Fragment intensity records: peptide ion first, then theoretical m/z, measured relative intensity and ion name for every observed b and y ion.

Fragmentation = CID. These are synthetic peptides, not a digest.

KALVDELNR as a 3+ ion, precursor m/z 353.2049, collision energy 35
145.08 <8> y2^2+
157.12 <26> b3^2+
175.12 <157> y1
200.14 <28> b2
201.63 <152> y3^2+
206.65 <23> b4^2+
264.16 <256> b5^2+
266.15 <136> y4^2+
289.16 <999> y2
313.22 <186> b3
323.66 <268> y5^2+
328.68 <367> b6^2+
373.20 <62> y6^2+
385.23 <523> b7^2+
402.25 <618> y3
412.29 <445> b4
429.74 <41> y7^2+
442.25 <103> b8^2+
465.26 <99> y8^2+
527.32 <252> b5
531.29 <172> y4
646.32 <22> y5
656.36 <327> b6
745.38 <1> y6
769.45 <4> b7
858.47 <1> y7

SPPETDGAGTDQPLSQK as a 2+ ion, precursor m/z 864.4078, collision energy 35
275.17 <8> y2
282.14 <12> b3
362.20 <114> y3
411.19 <79> b4
475.29 <24> y4
487.25 <1> y9^2+
512.24 <57> b5
551.28 <5> y11^2+
572.34 <568> y5
608.79 <1> y12^2+
627.26 <309> b6
659.32 <8> y13^2+
684.28 <126> b7
700.40 <277> y6
723.84 <13> y14^2+
755.32 <286> b8
772.37 <999> y15^2+
812.34 <129> b9
815.43 <169> y7
820.89 <560> y16^2+
913.39 <44> b10
916.47 <142> y8
973.49 <667> y9
1028.42 <360> b11
1044.53 <131> y10
1101.55 <676> y11
1156.48 <300> b12
1216.58 <233> y12
1253.53 <6> b13
1317.63 <243> y13
1366.61 <123> b14
1446.67 <66> y14
1453.64 <32> b15
1543.72 <410> y15
1581.70 <43> b16

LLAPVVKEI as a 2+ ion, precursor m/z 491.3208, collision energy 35
227.18 <639> b2
261.14 <38> y2
294.19 <9> y5^2+
298.21 <485> b3
342.72 <201> y6^2+
361.25 <97> b7^2+
378.24 <470> y7^2+
389.24 <98> y3
395.27 <31> b4
425.77 <159> b8^2+
434.78 <158> y8^2+
488.31 <1> y4
587.38 <21> y5
593.40 <95> b6
684.43 <999> y6
721.50 <52> b7
755.47 <735> y7
850.54 <166> b8
868.55 <27> y8

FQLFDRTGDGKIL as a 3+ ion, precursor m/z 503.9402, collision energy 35
187.14 <1> y3^2+
245.19 <13> y2
273.17 <1> y5^2+
276.13 <239> b2
352.20 <1> y7^2+
373.28 <7> y3
389.22 <64> b3
404.21 <9> b6^2+
430.25 <57> y8^2+
430.30 <57> y4
454.73 <34> b7^2+
483.25 <19> b8^2+
487.77 <42> y9^2+
536.29 <6> b4
540.76 <9> b9^2+
545.33 <8> y5
561.30 <420> y10^2+
569.27 <7> b10^2+
602.35 <10> y6
617.84 <999> y11^2+
633.32 <36> b11^2+
651.31 <4> b5
681.87 <46> y12^2+
689.86 <27> b12^2+
703.40 <4> y7
807.41 <2> b6
859.50 <1> y8
908.46 <1> b7
965.48 <1> b8
974.53 <1> y9
1080.51 <1> b9
1121.59 <1> y10
1137.53 <1> b10
1265.63 <1> b11

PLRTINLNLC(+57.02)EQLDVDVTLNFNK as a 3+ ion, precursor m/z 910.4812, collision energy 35
261.16 <37> y2
291.19 <6> b5^2+
318.18 <25> y5^2+
348.21 <40> b6^2+
367.25 <52> b3
368.70 <49> y6^2+
404.76 <44> b7^2+
408.22 <128> y3
418.24 <63> y7^2+
461.78 <98> b8^2+
468.29 <45> b4
518.32 <137> b9^2+
522.27 <939> y4
525.28 <40> y9^2+
581.38 <162> b5
598.33 <155> b10^2+
635.35 <399> y5
639.34 <170> y11^2+
662.86 <177> b11^2+
695.42 <190> b6
703.37 <143> y12^2+
726.89 <586> b12^2+
736.40 <590> y6
783.43 <538> b13^2+
808.50 <419> b7
835.47 <591> y7
840.94 <999> b14^2+
847.91 <645> y14^2+
890.47 <450> b15^2+
904.45 <21> y15^2+
922.55 <207> b8
947.99 <390> b16^2+
950.49 <915> y8
961.47 <118> y16^2+
997.52 <357> b17^2+
1035.63 <332> b9
1049.56 <453> y9
1104.59 <319> b19^2+
1131.58 <144> y19^2+
1161.61 <268> b20^2+
1164.59 <940> y10
1195.66 <136> b10
1235.14 <282> b21^2+
1277.67 <472> y11
1292.17 <118> b22^2+
1316.69 <85> y22^2+
1324.70 <196> b11
1405.73 <113> y12
1452.76 <63> b12
1534.77 <94> y13
1565.85 <22> b13
1680.87 <7> b14
1694.81 <19> y14
1779.94 <22> b15
1807.89 <3> y15

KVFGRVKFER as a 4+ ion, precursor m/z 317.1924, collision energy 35
175.12 <54> y1
188.12 <1> b3^2+
193.78 <2> y4^3+
226.12 <60> y3^2+
228.17 <6> b2
229.81 <8> b6^3+
272.51 <14> b7^3+
290.17 <29> y4^2+
294.68 <23> b5^2+
297.84 <7> y7^3+
304.16 <64> y2
339.70 <12> y5^2+
344.22 <20> b6^2+
346.87 <450> y8^3+
375.24 <9> b3
379.89 <999> y9^3+
408.27 <13> b7^2+
417.75 <24> y6^2+
432.26 <14> b4
446.26 <293> y7^2+
451.23 <38> y3
481.80 <2> b8^2+
519.80 <188> y8^2+
546.32 <1> b9^2+
569.33 <1> y9^2+
579.32 <2> y4
588.36 <16> b5
678.39 <1> y5
687.43 <3> b6

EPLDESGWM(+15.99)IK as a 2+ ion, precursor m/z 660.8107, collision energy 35
227.10 <11> b2
260.20 <105> y2
325.67 <3> y5^2+
340.19 <20> b3
369.19 <10> y6^2+
407.23 <444> y3
433.71 <9> y7^2+
455.21 <11> b4
491.22 <21> y8^2+
547.76 <375> y9^2+
584.26 <31> b5
593.31 <192> y4
596.29 <28> y10^2+
650.33 <658> y5
671.29 <7> b6
728.31 <10> b7
737.37 <999> y6
866.41 <306> y7
914.39 <29> b8
981.43 <287> y8
1061.42 <8> b9
1094.52 <50> y9
1174.51 <16> b10

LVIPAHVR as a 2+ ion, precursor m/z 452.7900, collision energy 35
175.12 <40> y1
213.16 <446> b2
274.19 <15> y2
290.17 <131> y5^2+
316.20 <10> b6^2+
326.24 <203> b3
346.71 <497> y6^2+
396.25 <22> y7^2+
411.25 <30> y3
423.30 <22> b4
482.28 <18> y4
494.33 <3> b5
579.34 <999> y5
631.39 <8> b6
692.42 <206> y6
730.46 <17> b7
791.49 <13> y7

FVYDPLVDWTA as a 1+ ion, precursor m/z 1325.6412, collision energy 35
377.18 <3> y3
525.23 <16> b4
591.28 <12> y5
622.29 <10> b5
735.37 <101> b6
801.41 <271> y7
834.44 <518> b7
916.44 <86> y8
949.47 <295> b8
1079.50 <39> y9
1135.55 <999> b9
1178.57 <7> y10
1236.59 <842> b10

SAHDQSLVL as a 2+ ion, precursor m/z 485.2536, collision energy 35
159.08 <1> b2
206.08 <1> b4^2+
231.17 <150> y2
270.11 <1> b5^2+
296.14 <3> b3
344.25 <5> y3
370.17 <82> b7^2+
406.22 <64> y7^2+
411.16 <299> b4
419.71 <999> b8^2+
431.29 <6> y4
539.22 <20> b5
559.34 <6> y5
626.25 <14> b6
674.37 <2> y6
739.34 <375> b7
811.43 <2> y7
838.41 <428> b8
882.47 <1> y8

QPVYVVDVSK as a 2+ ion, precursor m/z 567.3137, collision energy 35
226.12 <2> b2
234.14 <63> y2
274.16 <4> y5^2+
325.19 <4> b3
333.21 <47> y3
405.22 <9> y7^2+
448.24 <399> y4
454.76 <198> y8^2+
488.25 <11> b4
503.28 <11> y9^2+
547.31 <999> y5
646.38 <481> y6
686.39 <4> b6
801.41 <17> b7
809.44 <220> y7
900.48 <3> b8
908.51 <59> y8
987.51 <3> b9
1005.56 <1> y9